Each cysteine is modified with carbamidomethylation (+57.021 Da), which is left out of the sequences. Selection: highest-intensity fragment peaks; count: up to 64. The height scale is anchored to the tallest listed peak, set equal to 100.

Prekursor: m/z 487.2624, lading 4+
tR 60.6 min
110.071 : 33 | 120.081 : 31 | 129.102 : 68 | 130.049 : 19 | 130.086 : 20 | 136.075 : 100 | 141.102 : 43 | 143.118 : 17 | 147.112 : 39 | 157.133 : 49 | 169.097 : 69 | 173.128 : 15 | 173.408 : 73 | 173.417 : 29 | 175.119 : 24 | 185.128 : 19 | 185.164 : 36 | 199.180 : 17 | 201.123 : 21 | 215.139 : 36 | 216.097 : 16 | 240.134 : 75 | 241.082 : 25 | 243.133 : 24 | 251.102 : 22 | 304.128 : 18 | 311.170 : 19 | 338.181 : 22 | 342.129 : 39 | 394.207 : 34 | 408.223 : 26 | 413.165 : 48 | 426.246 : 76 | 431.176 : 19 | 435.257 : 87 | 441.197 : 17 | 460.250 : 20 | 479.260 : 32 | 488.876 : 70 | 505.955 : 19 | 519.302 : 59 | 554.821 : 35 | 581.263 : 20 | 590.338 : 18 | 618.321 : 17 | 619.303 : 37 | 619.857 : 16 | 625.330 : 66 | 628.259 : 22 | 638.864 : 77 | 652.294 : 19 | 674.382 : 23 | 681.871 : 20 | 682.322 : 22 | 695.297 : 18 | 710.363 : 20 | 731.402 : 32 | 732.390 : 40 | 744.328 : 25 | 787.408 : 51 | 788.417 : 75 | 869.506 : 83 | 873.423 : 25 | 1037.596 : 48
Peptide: [+42.0106]-SETAPAAPAAPAPAEKTPVK
How sure: 0.90
Modifications: acetylation on the N-terminus; Error: +2.5 ppm; Explained intensity: 42%; Protein match: Histone H1.4 (H1-4, P10412); Observed mass: 1945.020 Da
Ions assigned: {"435.26": "y8^2+", "869.51": "y8", "638.86": "y13^2+", "426.25": "y13^3+", "240.13": "APA internal", "129.10": "y1-18", "519.30": "y10^2+", "413.17": "b4-18", "1037.60": "y10", "342.13": "b3-18", "147.11": "y1", "554.82": "y11^2+", "479.26": "PAAPAA internal", "408.22": "PAAPA internal", "241.08": "b2-18", "674.38": "y14^2+", "130.09": "y1-17", "431.18": "b4", "505.96": "y16^3+", "130.05": "b1", "652.29": "b7-18", "311.17": "APAA internal", "590.34": "y12^2+"}

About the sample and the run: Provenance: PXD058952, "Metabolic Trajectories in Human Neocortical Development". Taxonomy: Homo sapiens. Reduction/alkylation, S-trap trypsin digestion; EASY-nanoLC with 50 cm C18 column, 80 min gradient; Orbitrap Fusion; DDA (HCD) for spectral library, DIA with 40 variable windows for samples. Cleavage enzyme: trypsin. The instrument in this experiment was Orbitrap Fusion; ions were fragmented by HCD.